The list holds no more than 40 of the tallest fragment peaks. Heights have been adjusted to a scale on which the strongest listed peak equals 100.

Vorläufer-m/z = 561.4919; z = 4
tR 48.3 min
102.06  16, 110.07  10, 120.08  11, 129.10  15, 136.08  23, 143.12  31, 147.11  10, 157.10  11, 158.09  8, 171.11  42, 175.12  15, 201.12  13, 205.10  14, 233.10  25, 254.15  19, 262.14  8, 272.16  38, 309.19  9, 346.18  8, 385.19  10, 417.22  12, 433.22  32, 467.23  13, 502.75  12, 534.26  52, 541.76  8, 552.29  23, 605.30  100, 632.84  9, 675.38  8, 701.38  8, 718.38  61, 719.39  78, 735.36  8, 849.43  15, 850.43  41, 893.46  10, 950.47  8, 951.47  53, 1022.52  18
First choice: KEEEEEEEEYDEGSN(+0.98)LKR
Confidence in the match: 0.50
Runners-up: n/a
Identified fragments: 175.12 -> y1, 675.38 -> y6, 541.76 -> y9(2+), 158.09 -> y1-NH3, 102.06 -> E immonium, 136.08 -> Y immonium

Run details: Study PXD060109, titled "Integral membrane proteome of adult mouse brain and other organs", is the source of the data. organism=Mus musculus. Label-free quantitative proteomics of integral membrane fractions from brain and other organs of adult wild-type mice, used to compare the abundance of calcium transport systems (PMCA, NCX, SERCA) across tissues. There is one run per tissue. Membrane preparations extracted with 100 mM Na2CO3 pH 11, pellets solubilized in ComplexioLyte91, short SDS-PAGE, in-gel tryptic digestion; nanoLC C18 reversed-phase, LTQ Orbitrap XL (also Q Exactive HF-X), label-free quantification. The sample: genotype: wild type; material: spleen; extract: integral membrane fraction (carbonate-extracted); time: adult. The proteins underwent trypsin digestion.